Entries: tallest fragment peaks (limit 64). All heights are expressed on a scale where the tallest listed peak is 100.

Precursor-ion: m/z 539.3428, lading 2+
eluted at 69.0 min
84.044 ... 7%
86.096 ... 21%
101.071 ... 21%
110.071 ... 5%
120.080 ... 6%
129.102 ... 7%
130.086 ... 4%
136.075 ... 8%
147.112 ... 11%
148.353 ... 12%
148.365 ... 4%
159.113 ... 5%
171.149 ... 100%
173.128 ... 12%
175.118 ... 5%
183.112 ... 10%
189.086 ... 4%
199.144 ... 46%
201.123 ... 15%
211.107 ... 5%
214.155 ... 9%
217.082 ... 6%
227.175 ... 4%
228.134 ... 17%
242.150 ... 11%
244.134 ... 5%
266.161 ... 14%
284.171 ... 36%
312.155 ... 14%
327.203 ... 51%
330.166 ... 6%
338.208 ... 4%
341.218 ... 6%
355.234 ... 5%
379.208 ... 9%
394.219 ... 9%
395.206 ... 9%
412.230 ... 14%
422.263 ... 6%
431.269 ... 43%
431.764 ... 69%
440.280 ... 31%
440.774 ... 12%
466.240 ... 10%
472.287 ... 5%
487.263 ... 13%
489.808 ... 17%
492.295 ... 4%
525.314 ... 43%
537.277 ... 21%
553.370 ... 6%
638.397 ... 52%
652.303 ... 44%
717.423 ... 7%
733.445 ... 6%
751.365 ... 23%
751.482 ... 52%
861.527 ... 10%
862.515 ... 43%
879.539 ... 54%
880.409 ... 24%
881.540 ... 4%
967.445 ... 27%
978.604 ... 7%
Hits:
1. VVQLILQHK, very high, 99%
Modified residues: none
Chemical formula: C50H88N14O12
Precursor mass error: +0.4 ppm
Explained intensity: 65%
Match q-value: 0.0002
Neutral mass: 1076.671 Da
Residues whose order the peaks leave open: none
Fragment annotation:
m/z 84.044: Imm-Q-NH3
m/z 86.096: Imm-L/I
m/z 101.071: Imm-Q
m/z 110.071: Imm-H
m/z 129.102: y1-H2O
m/z 130.086: y1-NH3
m/z 147.112: y1
m/z 171.149: a2
m/z 199.144: b2
m/z 214.155: QL-CO internal
m/z 227.175: LI internal
m/z 228.134: VQ internal
m/z 242.150: QL internal
m/z 266.161: y2-H2O
m/z 284.171: y2
m/z 327.203: b3
m/z 341.218: VQL internal
m/z 355.234: QLI internal
m/z 379.208: LQH internal
m/z 394.219: y3-H2O
m/z 395.206: y3-NH3
m/z 412.230: y3
m/z 431.764: y7-NH3++
m/z 489.808: y8++
m/z 492.295: ILQH internal
m/z 525.314: y4
m/z 553.370: b5
m/z 638.397: y5
m/z 751.482: y6
m/z 862.515: y7-NH3
m/z 879.539: y7
m/z 978.604: y8

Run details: Sample conditions: organism: Saccharomyces cerevisiae. The protein sample was treated with trypsin for digestion. Tandem mass spectra were obtained by HCD.